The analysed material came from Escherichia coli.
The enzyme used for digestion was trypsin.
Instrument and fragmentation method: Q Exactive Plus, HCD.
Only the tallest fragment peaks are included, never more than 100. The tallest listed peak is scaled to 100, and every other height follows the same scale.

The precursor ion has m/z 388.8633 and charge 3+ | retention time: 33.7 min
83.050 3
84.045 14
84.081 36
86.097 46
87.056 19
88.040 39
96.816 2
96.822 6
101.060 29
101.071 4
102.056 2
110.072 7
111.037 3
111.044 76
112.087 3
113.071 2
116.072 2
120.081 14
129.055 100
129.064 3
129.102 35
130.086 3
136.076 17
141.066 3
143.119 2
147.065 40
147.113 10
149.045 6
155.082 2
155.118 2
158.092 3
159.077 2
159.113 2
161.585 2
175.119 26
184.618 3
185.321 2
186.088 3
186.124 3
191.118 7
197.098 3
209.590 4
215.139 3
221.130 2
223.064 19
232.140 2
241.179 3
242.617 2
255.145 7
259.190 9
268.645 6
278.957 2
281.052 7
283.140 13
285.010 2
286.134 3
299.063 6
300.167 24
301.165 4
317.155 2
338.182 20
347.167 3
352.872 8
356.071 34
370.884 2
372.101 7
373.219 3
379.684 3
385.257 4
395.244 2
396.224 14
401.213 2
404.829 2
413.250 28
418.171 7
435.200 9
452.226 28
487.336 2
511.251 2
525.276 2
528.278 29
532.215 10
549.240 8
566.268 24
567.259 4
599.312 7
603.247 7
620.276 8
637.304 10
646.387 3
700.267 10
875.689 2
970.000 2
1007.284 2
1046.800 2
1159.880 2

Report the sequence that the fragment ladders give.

The neutral mass of the precursor (m/z 388.8633, 3+) is 1163.568 Da.

Take water plus a proton (19.018) as the start and read the y series from the C-terminus:
y1 175.119: +156.101 = R
y2 338.182: +163.063 = Y
y3 452.226: +114.044 = N
y4 566.268: +114.042 = N
y5 637.304: +71.036 = A
Interval from the last y ion to the full peptide (MH+): 527.27 = an unread stretch

b series read N-terminus first; origin at a proton (1.007):
b2 186.124: +185.117 = possibly G + K (order not shown)
b3 300.167: +114.043 = N
b4 413.250: +113.083 = L/I
b5 528.278: +115.028 = D
b6 599.312: +71.034 = A

Partial sequence: (185.117 Da)NLDANNYR. Leu and Ile weigh the same, so both are written L.

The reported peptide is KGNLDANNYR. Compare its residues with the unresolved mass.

KG accounts for the 185.117 gap (calc. 185.116).
Calculated mass 1163.568 Da; observed 1163.568 Da.

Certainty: confident, 99%
Fragment annotation: 175.119 is y(1); 338.182 is y(2); 452.226 is y(3); 566.268 is y(4); 637.304 is y(5); 186.124 is b(2); 300.167 is b(3); 413.250 is b(4); 528.278 is b(5); 599.312 is b(6); 158.092 is y(1)-NH3; 435.200 is y(3)-NH3; 549.240 is y(4)-NH3; 620.276 is y(5)-NH3; 283.140 is b(3)-NH3; 395.244 is b(4)-H2O; 396.224 is b(4)-NH3; 511.251 is b(5)-NH3; 385.257 is a(4); 84.081 is imm(K-NH3); 86.097 is imm(L/I); 87.056 is imm(N); 88.040 is imm(D); 112.087 is imm(R-NH3); 136.076 is imm(Y)